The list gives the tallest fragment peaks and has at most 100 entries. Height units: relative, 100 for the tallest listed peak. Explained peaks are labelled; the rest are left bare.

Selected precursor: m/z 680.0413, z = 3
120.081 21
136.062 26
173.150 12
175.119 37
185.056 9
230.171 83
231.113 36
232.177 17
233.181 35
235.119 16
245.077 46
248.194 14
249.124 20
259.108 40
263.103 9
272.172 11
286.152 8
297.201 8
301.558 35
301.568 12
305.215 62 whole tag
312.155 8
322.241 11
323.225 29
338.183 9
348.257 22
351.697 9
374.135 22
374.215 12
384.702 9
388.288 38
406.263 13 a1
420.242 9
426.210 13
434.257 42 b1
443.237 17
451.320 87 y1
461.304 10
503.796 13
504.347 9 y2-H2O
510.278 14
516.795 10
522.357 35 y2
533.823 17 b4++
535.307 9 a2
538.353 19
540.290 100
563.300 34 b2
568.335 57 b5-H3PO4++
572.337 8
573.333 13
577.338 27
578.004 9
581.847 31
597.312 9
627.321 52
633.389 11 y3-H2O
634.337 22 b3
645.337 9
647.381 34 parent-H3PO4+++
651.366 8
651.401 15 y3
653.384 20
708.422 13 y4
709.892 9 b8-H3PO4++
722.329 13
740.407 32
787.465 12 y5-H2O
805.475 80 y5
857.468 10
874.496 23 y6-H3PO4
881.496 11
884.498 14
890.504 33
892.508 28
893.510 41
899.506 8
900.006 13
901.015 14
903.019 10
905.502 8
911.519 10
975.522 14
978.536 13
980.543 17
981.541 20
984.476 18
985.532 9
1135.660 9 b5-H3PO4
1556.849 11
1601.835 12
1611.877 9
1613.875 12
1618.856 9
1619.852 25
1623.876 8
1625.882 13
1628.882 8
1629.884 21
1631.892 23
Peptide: [TMTpro]-EEAK[TMTpro]S[Phospho]PGEAK[TMTpro]
Certainty: 99%
Competing matches: none close
PTMs: a TMTpro tag on the N-terminus, a TMTpro tag on K4, phosphorylation on S5 and a TMTpro tag on K10
Formula: C67[13C]21H148N15[15N]6O30P
Theoretical neutral mass: 2037.0965 Da
Precursor mass error: +2.7 ppm
Intensity explained: 28%
Bond coverage: 9 of 9
Protein's organism: Mus musculus

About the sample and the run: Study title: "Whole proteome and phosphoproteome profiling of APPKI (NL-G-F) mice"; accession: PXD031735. Sample source (organism): Mus musculus. For digestion, trypsin was used. For these measurements the instrument was Q Exactive HF and fragmentation was done by HCD.